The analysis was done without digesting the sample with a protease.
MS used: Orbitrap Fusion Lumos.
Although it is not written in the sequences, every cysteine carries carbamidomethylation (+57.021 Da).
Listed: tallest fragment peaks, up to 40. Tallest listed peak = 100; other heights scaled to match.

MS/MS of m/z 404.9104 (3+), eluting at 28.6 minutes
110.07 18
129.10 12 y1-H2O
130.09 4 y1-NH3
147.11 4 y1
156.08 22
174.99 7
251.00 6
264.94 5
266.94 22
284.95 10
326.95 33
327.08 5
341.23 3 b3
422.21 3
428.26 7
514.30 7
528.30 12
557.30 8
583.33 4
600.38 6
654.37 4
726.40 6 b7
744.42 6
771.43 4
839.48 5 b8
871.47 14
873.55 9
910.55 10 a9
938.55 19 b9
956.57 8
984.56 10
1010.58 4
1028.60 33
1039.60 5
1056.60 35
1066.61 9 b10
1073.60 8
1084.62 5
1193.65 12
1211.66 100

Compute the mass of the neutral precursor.
Neutral mass: 1211.709 Da; formula: (m/z − 1.00728) × 3.

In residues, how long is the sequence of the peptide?
The peptide has 11 residues.

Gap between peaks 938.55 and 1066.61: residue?
With a residue mass of 128.06, glutamine (Q) matches the gap of 128.06.

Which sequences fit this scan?
RLADGGRLVQK [high, 99%]
Another precursor seems to contribute: RIASEASRLAH [z=3] - 156.08 y1; 428.26 b4; 557.30 b5; 583.33 y5; 654.37 y6; 871.47 b8; 984.56 b9